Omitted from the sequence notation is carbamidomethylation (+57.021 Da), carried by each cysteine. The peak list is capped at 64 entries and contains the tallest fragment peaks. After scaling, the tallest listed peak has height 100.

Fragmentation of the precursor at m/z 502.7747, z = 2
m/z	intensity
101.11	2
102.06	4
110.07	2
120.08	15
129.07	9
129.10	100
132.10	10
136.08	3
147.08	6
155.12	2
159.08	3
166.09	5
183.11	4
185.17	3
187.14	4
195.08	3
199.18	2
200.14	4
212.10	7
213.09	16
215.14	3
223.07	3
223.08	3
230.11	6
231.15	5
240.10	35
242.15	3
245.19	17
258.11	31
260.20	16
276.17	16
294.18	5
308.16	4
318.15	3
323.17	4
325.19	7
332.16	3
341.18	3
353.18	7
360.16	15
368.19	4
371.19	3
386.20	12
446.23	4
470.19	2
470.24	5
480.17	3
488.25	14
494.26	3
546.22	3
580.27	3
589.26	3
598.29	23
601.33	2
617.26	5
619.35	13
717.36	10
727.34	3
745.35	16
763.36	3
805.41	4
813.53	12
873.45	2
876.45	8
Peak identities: [(132.10, "y1 +L"), (260.20, "y2 +K"), (619.35, "y5 +PDF"), (805.41, "y7 +GE"), (876.45, "y8 +A"), (200.14, "b2 +KA"), (386.20, "b4 +GE"), (598.29, "b6 +PD"), (745.35, "b7 +F"), (873.45, "b8 +K"), (601.33, "y5-H2O"), (183.11, "b2-NH3"), (368.19, "b4-H2O"), (580.27, "b6-H2O"), (727.34, "b7-H2O"), (101.11, "a1"), (717.36, "a7"), (494.26, "precursor-NH3^2"), (240.10, "internal AGE-H2O"), (258.11, "internal AGE"), (360.16, "internal PDF"), (488.25, "internal PDFK"), (102.06, "imm E"), (120.08, "imm F")]
Rank 1: KAGEPDFKL
Probability correct: 0.99
Could also be: none close
PTMs: none | Formula: C46H73N11O14 | Mass error: +1.0 ppm | Explained intensity: 46% | Cleavages seen: 6 of 8 | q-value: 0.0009 | From protein: Major sperm protein (CELE_T22B3.3, Q22660) | Residues: 6-14 | Observed mass: 1003.535 Da | Peptide ends: one end was not made by the enzyme | Order not shown by the fragments: G3-E4, P5-D6

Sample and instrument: The sample was prepared from Caenorhabditis elegans. Experimental condition: strain: syp-4::ha(ie29); gfp::cosa-1(meIs8); genotype: HA-tagged SYP-4, GFP-tagged COSA-1; material: meiotic nuclei from germline; time: young adult (48 hours after L1); medium: peptone-enriched nematode growth medium with E. coli OP50; treatment: bait: anti-HA antibody (SYP-4::HA); extract: anti-HA immunoprecipitation, in-gel digestion. The digesting enzyme was chymotrypsin.